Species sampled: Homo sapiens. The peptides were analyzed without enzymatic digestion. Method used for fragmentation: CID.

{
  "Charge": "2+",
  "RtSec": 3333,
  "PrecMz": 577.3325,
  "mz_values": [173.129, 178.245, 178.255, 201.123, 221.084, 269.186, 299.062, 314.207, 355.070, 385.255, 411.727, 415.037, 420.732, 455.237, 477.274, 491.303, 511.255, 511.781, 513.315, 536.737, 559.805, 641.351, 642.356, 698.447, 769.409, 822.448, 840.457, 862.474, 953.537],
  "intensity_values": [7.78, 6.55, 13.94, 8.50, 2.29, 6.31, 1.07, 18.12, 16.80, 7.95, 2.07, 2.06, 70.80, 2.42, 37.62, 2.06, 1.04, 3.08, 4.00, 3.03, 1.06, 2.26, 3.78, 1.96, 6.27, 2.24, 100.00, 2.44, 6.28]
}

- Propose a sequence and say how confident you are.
  SLLPTEQPRL
Posterior probability: 0.99

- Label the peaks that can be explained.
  {"385.255": "y3", "513.315": "y4", "642.356": "y5", "840.457": "y7", "420.732": "y7++", "953.537": "y8", "477.274": "y8++", "201.123": "b2", "314.207": "b3", "641.351": "b6", "769.409": "b7", "511.781": "b9++", "822.448": "y7-H2O", "411.727": "y7-H2O++", "173.129": "a2"}

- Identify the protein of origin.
  Adrenocortical dysplasia protein homolog (ACD, Q96AP0), residues 124 to 133.

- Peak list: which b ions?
  b2, b3, b6, b7 and b9.

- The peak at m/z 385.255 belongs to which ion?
  At m/z 385.255 the ion is y3, which denotes the last 3 residues (PRL), charge 1+.